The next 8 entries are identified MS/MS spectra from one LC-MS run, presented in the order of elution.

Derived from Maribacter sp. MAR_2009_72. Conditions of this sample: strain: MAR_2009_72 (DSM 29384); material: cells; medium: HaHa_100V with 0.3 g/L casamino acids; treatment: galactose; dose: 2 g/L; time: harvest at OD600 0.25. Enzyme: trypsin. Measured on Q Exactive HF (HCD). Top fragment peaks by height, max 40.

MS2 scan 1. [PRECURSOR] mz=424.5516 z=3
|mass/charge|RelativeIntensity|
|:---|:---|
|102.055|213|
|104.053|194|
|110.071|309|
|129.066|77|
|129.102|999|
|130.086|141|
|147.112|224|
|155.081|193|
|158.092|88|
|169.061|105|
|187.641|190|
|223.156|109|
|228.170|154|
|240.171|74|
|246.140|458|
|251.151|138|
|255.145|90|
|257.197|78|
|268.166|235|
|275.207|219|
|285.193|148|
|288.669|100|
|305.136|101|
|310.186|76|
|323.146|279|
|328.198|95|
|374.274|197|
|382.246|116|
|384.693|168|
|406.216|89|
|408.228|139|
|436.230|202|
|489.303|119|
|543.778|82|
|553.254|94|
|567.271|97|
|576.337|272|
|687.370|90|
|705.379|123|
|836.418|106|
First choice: GQHIMESDVKK
Match probability: 0.99
Explained intensity: 71%
Backbone bonds with an ion: 9 of 10
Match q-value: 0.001
Matched peaks:
102.055	immonium E
104.053	immonium M
110.071	immonium H
129.102	y1-H2O
130.086	y1-NH3
147.112	y1
158.092	a2
169.061	b2-NH3
187.641	y3++
223.156	internal HI-CO
228.170	internal VK
251.151	internal HI
257.197	y2-H2O
275.207	y2
288.669	y5++
305.136	b3-H2O
323.146	b3
374.274	y3
436.230	b4
489.303	y4
543.778	y9++
567.271	b5
576.337	y5
687.370	y6-H2O
705.379	y6
836.418	y7

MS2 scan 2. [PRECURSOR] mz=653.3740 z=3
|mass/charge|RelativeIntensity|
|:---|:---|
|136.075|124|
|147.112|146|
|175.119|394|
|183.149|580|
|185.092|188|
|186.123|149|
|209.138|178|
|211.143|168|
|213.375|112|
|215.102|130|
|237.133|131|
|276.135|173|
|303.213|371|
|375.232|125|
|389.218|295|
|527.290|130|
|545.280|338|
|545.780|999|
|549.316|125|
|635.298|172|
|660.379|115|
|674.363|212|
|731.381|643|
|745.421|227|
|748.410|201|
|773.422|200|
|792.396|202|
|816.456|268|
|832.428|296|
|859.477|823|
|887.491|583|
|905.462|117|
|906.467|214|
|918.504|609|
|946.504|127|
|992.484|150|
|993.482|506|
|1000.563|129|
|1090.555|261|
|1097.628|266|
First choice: ERIQFGKPIAATQLQQK with an M+2 precursor
Match probability: 0.99
Explained intensity: 33%
Backbone bonds with an ion: 8 of 16
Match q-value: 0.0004
Matched peaks:
147.112	y1
389.218	internal IQF
527.290	b4
549.316	y10++
674.363	b5
731.381	b6
745.421	y6
816.456	y7
859.477	b7
887.491	y8
1097.628	y10

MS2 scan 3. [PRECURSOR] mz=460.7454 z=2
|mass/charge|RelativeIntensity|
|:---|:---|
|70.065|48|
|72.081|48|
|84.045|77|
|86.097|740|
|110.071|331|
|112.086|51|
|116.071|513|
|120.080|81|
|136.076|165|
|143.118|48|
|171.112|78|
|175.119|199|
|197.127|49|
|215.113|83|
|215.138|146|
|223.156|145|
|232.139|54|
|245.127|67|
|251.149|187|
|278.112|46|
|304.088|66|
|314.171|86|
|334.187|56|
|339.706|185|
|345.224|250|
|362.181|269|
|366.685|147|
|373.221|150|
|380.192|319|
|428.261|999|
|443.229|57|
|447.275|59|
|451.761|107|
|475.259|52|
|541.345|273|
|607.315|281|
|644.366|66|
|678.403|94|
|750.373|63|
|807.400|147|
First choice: LGE(+14.02)FSPTR
Match probability: 0.90
Explained intensity: 32%
Backbone bonds with an ion: 5 of 7
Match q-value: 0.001
Matched peaks:
70.065	immonium P
86.097	immonium L/I
112.086	immonium R-NH3
120.080	immonium F
143.118	a2
171.112	b2
175.119	y1
314.171	b3
366.685	y6-H2O++
373.221	y3
443.229	b4-H2O
607.315	y5
750.373	y6
807.400	y7

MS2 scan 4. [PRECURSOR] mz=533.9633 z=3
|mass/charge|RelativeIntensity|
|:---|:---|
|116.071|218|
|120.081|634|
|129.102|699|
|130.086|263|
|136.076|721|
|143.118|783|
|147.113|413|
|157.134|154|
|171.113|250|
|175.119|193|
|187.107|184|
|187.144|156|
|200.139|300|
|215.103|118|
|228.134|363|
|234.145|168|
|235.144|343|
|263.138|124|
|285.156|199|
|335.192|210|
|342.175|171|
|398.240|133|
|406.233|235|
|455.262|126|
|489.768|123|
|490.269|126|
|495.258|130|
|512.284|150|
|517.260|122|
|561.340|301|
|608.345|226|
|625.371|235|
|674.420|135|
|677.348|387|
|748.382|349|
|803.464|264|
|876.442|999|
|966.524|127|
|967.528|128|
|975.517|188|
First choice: GLNINLVGAAE(+14.02)QATSK
Match probability: 0.90
Explained intensity: 66%
Backbone bonds with an ion: 12 of 15
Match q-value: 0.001
Matched peaks:
129.102	y1-H2O
130.086	y1-NH3
143.118	a2
147.113	y1
171.113	b2
187.107	internal AE(+14.02)-CO
200.139	internal LN-CO
215.103	internal AE(+14.02)
228.134	internal LN
234.145	y2
285.156	b3
335.192	y3
342.175	internal NIN
398.240	b4
406.233	y4
455.262	internal LNIN
495.258	b5-NH3
512.284	b5
517.260	y5-NH3
608.345	b6-NH3
625.371	b6
677.348	y6
748.382	y7
876.442	y9
975.517	y10

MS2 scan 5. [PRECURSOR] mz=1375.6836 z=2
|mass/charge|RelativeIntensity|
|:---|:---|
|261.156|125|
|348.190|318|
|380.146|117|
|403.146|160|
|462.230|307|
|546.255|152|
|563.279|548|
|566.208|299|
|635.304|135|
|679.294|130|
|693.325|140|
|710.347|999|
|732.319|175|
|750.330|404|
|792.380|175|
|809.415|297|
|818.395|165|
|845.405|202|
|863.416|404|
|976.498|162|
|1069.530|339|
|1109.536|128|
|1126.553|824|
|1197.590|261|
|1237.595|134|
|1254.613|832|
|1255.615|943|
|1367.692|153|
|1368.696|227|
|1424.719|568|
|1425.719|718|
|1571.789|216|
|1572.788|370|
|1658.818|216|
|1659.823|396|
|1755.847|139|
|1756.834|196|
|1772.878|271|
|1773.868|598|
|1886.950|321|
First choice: AIYTDADLLNSFGLGAGPYVFTNSNK with an M+2 precursor
Match probability: 0.90
Other candidates: AIYTDADLLN(+0.98)SFGLGAGPYVFTNSNK with an M+1 precursor (prob. 0.10)
The 1 Da shift has two readings: isotope or deamidation.
Explained intensity: 84%
Backbone bonds with an ion: 18 of 25
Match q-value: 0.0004
Matched peaks for the leading candidate:
261.156	y2
348.190	b3
380.146	internal YTD
403.146	internal TDAD
462.230	y4
546.255	b5-H2O
563.279	y5
635.304	b6
693.325	y6-NH3
710.347	y6
732.319	b7-H2O
750.330	b7
809.415	y7
845.405	b8-H2O
863.416	b8
976.498	b9
1069.530	y9
1109.536	y10-NH3
1126.553	y10
1197.590	y11
1237.595	y12-NH3
1254.613	y12
1255.615	y12 M+1
1367.692	y13
1368.696	y13 M+1
1424.719	y14
1425.719	y14 M+1
1571.789	y15
1572.788	y15 M+1
1658.818	y16
1659.823	y16 M+1
1755.847	y17-NH3

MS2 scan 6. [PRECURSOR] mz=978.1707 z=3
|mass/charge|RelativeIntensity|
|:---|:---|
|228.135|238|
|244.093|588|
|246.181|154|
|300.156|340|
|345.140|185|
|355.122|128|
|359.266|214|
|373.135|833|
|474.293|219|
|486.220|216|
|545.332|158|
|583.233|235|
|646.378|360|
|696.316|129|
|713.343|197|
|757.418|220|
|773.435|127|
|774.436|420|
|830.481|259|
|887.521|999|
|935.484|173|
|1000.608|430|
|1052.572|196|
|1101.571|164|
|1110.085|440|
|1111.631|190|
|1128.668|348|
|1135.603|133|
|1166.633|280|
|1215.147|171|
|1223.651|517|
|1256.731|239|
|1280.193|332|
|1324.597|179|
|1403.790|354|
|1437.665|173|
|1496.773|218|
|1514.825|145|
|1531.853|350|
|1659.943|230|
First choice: DAGELNLDDDTIKQFQQILQTADLVK with an M+1 precursor
Match probability: 0.99
Explained intensity: 91%
Backbone bonds with an ion: 19 of 25
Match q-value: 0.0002
Matched peaks:
228.135	internal LN
244.093	b3
246.181	y2
300.156	internal GEL
345.140	a4
355.122	b4-H2O
359.266	y3
373.135	b4
474.293	y4
486.220	b5
545.332	y5
583.233	b6-NH3
646.378	y6
696.316	b7-NH3
713.343	b7
757.418	y7-NH3
774.436	y7
830.481	y14++
887.521	y8
1000.608	y9
1052.572	y18++
1101.571	y19-NH3++
1110.085	y19++
1111.631	y10-NH3
1128.668	y10
1166.633	y20++
1215.147	y21-NH3++
1223.651	y21++
1256.731	y11
1280.193	y22++
1403.790	y12
1514.825	y13-NH3
1531.853	y13
1659.943	y14

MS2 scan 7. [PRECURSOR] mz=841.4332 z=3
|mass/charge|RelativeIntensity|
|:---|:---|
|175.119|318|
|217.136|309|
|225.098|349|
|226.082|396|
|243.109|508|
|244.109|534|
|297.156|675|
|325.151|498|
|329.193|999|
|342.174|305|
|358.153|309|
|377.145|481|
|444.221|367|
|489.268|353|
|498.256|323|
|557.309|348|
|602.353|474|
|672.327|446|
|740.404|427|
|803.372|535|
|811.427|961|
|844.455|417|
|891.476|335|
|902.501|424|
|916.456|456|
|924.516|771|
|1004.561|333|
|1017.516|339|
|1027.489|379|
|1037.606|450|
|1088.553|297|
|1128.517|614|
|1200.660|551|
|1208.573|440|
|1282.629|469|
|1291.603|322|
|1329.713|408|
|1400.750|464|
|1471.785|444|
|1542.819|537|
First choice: QNVFNDFIAAAEYLIANKYTSK with an M+2 precursor
Match probability: 0.95
Explained intensity: 43%
Backbone bonds with an ion: 12 of 21
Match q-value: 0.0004
Matched peaks:
225.098	b2-H2O
226.082	b2-NH3
243.109	b2
325.151	b3-NH3
342.174	b3
377.145	internal FND
498.256	y4
740.404	y6
811.427	y7
924.516	y8
1037.606	y9
1200.660	y10
1329.713	y11
1400.750	y12
1471.785	y13
1542.819	y14

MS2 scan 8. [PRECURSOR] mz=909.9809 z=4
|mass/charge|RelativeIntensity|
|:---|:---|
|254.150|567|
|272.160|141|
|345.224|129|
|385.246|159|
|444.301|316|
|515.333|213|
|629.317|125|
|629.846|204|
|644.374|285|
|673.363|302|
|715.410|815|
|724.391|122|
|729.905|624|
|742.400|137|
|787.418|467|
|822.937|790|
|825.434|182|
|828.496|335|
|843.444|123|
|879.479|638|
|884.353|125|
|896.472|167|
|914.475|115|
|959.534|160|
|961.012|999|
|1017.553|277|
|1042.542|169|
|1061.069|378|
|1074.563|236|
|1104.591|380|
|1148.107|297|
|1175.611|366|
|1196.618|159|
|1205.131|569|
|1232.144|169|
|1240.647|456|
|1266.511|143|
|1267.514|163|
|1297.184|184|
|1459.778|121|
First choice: ATVIEDLTAQLANSSSIYLADISGLNAGVTSDLRR with an M+2 precursor
Match probability: 0.99
Explained intensity: 74%
Backbone bonds with an ion: 21 of 34
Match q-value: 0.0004
Matched peaks:
254.150	b3-H2O
272.160	b3
385.246	b4
444.301	y3
629.317	b6
629.846	y12++
673.363	y13++
724.391	b7-H2O
729.905	y14++
742.400	b7
787.418	y15++
822.937	y16++
825.434	b8-H2O
843.444	b8
879.479	y17++
896.472	b9-H2O
914.475	b9
961.012	y18++
1017.553	y19++
1042.542	b10
1061.069	y20++
1104.591	y21++
1148.107	y22++
1196.618	y23-NH3++
1205.131	y23++
1240.647	y24++
1297.184	y25++